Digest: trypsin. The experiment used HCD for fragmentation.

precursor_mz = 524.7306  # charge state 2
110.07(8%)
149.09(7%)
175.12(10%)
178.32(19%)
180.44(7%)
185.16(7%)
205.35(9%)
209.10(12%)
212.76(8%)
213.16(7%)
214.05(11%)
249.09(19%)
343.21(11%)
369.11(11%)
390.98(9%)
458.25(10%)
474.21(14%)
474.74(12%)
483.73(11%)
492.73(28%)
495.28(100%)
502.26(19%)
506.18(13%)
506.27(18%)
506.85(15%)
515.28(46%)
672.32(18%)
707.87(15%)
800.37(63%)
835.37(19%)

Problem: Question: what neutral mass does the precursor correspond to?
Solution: Mass (neutral) 1047.447 Da, computed as (m/z − 1.00728) × 2.

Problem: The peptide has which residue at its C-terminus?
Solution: Arginine (R)

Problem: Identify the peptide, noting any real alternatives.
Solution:
1. TM[+15.9949]QC[+125.0477]TPAR (high)

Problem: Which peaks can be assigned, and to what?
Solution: {"175.12": "y(1)", "343.21": "y(3)", "672.32": "y(5)", "800.37": "y(6)", "474.21": "y(7)^2", "249.09": "b(2)", "492.73": "precursor-64^2"}